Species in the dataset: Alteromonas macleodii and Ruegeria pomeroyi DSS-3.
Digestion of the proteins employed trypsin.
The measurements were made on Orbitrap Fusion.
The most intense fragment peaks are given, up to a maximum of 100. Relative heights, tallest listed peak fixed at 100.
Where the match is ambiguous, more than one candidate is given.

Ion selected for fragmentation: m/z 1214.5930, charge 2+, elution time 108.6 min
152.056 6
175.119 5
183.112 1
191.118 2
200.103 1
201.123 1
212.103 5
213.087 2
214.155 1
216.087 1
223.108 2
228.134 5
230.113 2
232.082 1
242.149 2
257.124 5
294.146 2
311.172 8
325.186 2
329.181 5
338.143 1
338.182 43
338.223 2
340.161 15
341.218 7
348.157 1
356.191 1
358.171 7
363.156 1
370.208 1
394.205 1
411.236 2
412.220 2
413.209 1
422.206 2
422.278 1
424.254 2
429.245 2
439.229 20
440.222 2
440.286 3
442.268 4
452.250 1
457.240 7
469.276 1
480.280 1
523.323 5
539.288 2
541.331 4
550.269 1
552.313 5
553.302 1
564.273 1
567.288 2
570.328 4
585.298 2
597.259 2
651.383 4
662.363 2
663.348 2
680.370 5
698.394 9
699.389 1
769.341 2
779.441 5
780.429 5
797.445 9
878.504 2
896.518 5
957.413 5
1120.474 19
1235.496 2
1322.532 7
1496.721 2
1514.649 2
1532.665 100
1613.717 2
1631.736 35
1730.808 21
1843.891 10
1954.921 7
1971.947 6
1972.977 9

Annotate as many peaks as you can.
[(175.119, "y1"), (183.112, "internal TV-H2O"), (200.103, "internal AQ"), (201.123, "internal TV"), (212.103, "internal QT-H2O"), (214.155, "internal QL-CO"), (228.134, "internal VQ"), (230.113, "internal QT"), (242.149, "internal QL"), (257.124, "b3"), (311.172, "internal QTV-H2O"), (329.181, "internal QTV"), (338.182, "y2"), (340.161, "b4-H2O"), (341.218, "internal VQL"), (358.171, "b4"), (429.245, "a5"), (439.229, "b5-H2O"), (440.286, "internal VQLV"), (442.268, "internal TVQL"), (457.240, "b5"), (567.288, "b6-H2O"), (585.298, "b6"), (597.259, "y5"), (680.370, "b7-H2O"), (769.341, "y7"), (779.441, "b8-H2O"), (780.429, "b8-NH3"), (797.445, "b8"), (878.504, "b9-H2O"), (896.518, "b9"), (957.413, "y9"), (1120.474, "y10"), (1235.496, "y11"), (1322.532, "y12"), (1514.649, "y14-H2O"), (1532.665, "y14"), (1613.717, "y15-H2O"), (1631.736, "y15"), (1730.808, "y16"), (1843.891, "y17"), (1954.921, "y18-NH3"), (1971.947, "y18")]

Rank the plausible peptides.
GAQTVQLVVPISDYGMATSGDYR [very high]

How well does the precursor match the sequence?
The computed m/z is 1214.5943; the error is therefore -1.1 ppm.

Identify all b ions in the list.
b3, b4, b5, b6, b8 and b9.

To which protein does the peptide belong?
FAD:protein FMN transferase (apbE, Q5LLK1, Ruegeria pomeroyi), residues 244 to 266.

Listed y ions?
y1, y2, y5, y7, y9, y10, y11, y12, y14, y15, y16, y17 and y18.